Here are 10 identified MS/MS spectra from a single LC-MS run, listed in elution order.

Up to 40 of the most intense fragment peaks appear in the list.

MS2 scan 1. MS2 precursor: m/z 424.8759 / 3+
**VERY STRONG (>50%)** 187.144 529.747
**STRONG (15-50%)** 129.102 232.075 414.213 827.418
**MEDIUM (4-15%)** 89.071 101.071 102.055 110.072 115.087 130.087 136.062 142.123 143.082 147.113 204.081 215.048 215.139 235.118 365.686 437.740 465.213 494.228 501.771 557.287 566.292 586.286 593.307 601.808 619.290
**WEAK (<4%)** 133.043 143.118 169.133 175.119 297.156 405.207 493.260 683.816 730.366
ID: TIAC(+57.02)PHKGC(+57.02)TK - fairly high, 90%
Theoretical neutral mass: 1271.6115 Da; Precursor mass error: -4.4 ppm
Fragment annotation:
147.113	y1
465.213	y4
593.307	y5
297.156	y5(2+)
730.366	y6
365.686	y6(2+)
827.418	y7
414.213	y7(2+)
494.228	y8(2+)
529.747	y9(2+)
586.286	y10(2+)
215.139	b2
129.102	y1-H2O
130.087	y1-NH3
405.207	y7-H2O(2+)
187.144	a2
204.081	internal-AC(+57.02)-CO
232.075	internal-AC(+57.02)
235.118	internal-PH
110.072	imm(H)
133.043	imm(C(cam))

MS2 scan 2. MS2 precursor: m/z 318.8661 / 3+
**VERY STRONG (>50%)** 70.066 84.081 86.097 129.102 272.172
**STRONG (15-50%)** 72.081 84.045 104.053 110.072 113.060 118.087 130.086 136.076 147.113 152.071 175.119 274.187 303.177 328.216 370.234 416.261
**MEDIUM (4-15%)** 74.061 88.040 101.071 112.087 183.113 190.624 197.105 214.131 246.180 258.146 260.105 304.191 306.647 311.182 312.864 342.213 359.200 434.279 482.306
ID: SKRTPLPR - high, 99%
Theoretical neutral mass: 953.5770 Da; Precursor mass error: -0.6 ppm
Fragment annotation:
175.119	y1
272.172	y2
482.306	y4
370.234	y6(2+)
434.279	y7(2+)
342.213	b6(2+)
312.864	prec-H2O(3+)
70.066	imm(P)
74.061	imm(T)
84.081	imm(K-NH3)
86.097	imm(L/I)
112.087	imm(R-NH3)

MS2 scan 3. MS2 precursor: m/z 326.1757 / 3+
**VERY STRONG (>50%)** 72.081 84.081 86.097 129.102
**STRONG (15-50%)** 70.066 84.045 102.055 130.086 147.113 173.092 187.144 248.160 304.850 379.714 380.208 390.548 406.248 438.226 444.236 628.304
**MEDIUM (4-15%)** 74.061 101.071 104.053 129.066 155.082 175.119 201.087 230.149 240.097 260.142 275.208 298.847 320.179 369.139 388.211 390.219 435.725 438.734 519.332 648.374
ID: AEQEIMKK - high, 99%
Theoretical neutral mass: 975.5059 Da; Precursor mass error: -0.7 ppm
Fragment annotation:
147.113	y1
74.061	y1(2+)
275.208	y2
406.248	y3
519.332	y4
648.374	y5
201.087	b2
129.102	y1-H2O
130.086	y1-NH3
379.714	y6-H2O(2+)
380.208	y6-NH3(2+)
444.236	y7-H2O(2+)
173.092	a2
84.045	imm(E-H2O)
84.081	imm(K-NH3)
86.097	imm(L/I)
101.071	imm(Q)
102.055	imm(E)
104.053	imm(M)

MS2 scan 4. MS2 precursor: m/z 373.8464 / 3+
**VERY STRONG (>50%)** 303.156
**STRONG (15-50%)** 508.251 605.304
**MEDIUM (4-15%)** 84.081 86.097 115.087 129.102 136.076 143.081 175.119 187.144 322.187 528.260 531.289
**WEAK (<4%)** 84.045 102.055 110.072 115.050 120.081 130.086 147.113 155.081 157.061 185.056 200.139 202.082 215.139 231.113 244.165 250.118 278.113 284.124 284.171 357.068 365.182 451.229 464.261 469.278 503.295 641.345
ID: SNYNLPM(+15.99)HK - fairly high, 90%
Theoretical neutral mass: 1118.5179 Da; Precursor mass error: -0.5 ppm
Fragment annotation:
147.113	y1
284.171	y2
528.260	y4
641.345	y5
202.082	b2
129.102	y1-H2O
130.086	y1-NH3
464.261	y4-CH4SO
185.056	b2-NH3
84.081	imm(K-NH3)
86.097	imm(L/I)
110.072	imm(H)
136.076	imm(Y)

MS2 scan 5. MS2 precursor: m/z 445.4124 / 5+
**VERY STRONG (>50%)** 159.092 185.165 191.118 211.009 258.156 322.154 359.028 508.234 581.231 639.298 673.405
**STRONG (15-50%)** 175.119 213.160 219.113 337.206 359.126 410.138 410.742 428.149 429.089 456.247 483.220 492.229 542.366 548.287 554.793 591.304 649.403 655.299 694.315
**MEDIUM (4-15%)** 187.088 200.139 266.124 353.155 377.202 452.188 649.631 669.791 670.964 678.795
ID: VLTNHIHTGHHSSM(+15.99)FWM(+15.99)R - fairly high, 90%
Theoretical neutral mass: 2222.0262 Da; Precursor mass error: -0.3 ppm
Fragment annotation:
175.119	y1
322.154	y2
508.234	y3
655.299	y4
670.964	y16(3+)
213.160	b2
258.156	y2-CH4SO
591.304	y4-CH4SO
548.287	b5-NH3
185.165	a2
353.155	internal-TNH
159.092	imm(W)

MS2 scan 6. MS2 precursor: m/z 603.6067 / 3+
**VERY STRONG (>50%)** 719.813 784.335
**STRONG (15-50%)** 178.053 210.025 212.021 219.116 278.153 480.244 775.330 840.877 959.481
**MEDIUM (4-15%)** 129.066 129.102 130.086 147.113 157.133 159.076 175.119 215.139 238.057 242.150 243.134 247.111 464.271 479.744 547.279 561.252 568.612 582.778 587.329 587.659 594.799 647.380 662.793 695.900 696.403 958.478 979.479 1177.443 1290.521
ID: GAIENC(+57.02)C(+57.02)RAEQEIMK - high, 99%
Theoretical neutral mass: 1807.8015 Da; Precursor mass error: -1.8 ppm
Fragment annotation:
147.113	y1
278.153	y2
582.778	y9(2+)
662.793	y10(2+)
719.813	y11(2+)
784.335	y12(2+)
840.877	y13(2+)
129.066	b2
242.150	b3
129.102	y1-H2O
130.086	y1-NH3
775.330	y12-H2O(2+)
215.139	internal-IE-CO
243.134	internal-IE

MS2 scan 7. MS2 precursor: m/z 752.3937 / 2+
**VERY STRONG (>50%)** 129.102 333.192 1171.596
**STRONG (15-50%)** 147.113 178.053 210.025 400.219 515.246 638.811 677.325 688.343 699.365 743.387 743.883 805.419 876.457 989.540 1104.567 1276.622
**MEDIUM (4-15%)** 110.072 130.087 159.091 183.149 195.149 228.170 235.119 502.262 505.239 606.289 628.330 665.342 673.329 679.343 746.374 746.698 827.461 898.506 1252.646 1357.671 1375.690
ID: KVGDDIAKATGDWK - high, 99%
Theoretical neutral mass: 1502.7729 Da; Precursor mass error: -0.0 ppm
Fragment annotation:
147.113	y1
333.192	y2
505.239	y4
606.289	y5
677.325	y6
805.419	y7
876.457	y8
989.540	y9
1104.567	y10
1276.622	y12
638.811	y12(2+)
1375.690	y13
688.343	y13(2+)
228.170	b2
400.219	b4
515.246	b5
628.330	b6
699.365	b7
827.461	b8
898.506	b9
1171.596	b12
1357.671	b13
679.343	b13(2+)
129.102	y1-H2O
130.087	y1-NH3
743.387	prec-H2O(2+)
743.883	prec-NH3(2+)
159.091	imm(W)

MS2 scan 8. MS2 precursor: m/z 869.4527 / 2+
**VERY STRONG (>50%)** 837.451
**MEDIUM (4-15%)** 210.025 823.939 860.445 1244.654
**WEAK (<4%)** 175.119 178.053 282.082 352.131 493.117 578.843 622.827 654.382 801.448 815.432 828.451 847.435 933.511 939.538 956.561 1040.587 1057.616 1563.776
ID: M(+15.99)GFTEVTPVTGASLRR - fairly high, 90%
Theoretical neutral mass: 1736.8880 Da; Precursor mass error: +1.7 ppm
Fragment annotation:
175.119	y1
956.561	y9
1057.616	y10
578.843	y11(2+)
352.131	b3
1563.776	b15
939.538	y9-NH3
1040.587	y10-NH3
837.451	prec-CH4SO(2+)
860.445	prec-H2O(2+)

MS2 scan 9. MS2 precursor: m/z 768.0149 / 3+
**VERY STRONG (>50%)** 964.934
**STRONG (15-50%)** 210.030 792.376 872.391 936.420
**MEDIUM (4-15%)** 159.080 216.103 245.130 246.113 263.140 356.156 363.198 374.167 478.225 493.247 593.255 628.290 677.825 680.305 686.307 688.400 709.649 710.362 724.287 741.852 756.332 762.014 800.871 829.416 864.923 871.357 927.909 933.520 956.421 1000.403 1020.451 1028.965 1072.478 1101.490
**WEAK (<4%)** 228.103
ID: TGSQGQC(+57.02)TQVRVEFMDDTSR - high, 99%
Theoretical neutral mass: 2301.0114 Da; Precursor mass error: +5.0 ppm
Fragment annotation:
363.198	y3
478.225	y4
593.255	y5
724.287	y6
871.357	y7
1000.403	y8
628.290	y10(2+)
677.825	y11(2+)
741.852	y12(2+)
792.376	y13(2+)
872.391	y14(2+)
936.420	y15(2+)
964.934	y16(2+)
1028.965	y17(2+)
686.307	y17(3+)
1072.478	y18(2+)
374.167	b4
927.909	y15-NH3(2+)
956.421	y16-NH3(2+)
1020.451	y17-NH3(2+)
356.156	b4-H2O
762.014	prec-H2O(3+)

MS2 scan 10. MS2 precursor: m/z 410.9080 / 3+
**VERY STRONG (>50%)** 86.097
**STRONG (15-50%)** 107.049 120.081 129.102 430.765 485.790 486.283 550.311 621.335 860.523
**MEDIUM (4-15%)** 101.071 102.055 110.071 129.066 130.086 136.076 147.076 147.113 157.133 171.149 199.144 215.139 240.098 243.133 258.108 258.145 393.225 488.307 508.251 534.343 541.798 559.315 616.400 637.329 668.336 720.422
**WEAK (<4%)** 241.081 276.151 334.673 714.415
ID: IEQPFKLVEK - high, 99%
Theoretical neutral mass: 1229.7020 Da; Precursor mass error: +0.2 ppm
Fragment annotation:
147.113	y1
276.151	y2
488.307	y4
616.400	y5
860.523	y7
430.765	y7(2+)
559.315	y9(2+)
243.133	b2
129.102	y1-H2O
130.086	y1-NH3
258.145	y2-H2O
485.790	y8-H2O(2+)
486.283	y8-NH3(2+)
550.311	y9-H2O(2+)
215.139	a2
240.098	internal-EQ-H2O
258.108	internal-EQ
714.415	internal-PFKLVE
86.097	imm(L/I)
101.071	imm(Q)
102.055	imm(E)
120.081	imm(F)

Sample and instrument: Species of origin: Homo sapiens. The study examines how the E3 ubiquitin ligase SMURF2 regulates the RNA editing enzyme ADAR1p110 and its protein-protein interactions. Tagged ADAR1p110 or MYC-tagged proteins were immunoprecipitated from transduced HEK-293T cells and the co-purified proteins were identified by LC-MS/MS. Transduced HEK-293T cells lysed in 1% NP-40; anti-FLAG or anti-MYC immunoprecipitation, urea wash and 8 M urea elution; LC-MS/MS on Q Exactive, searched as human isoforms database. Digested with trypsin. These are HCD spectra acquired on Q Exactive.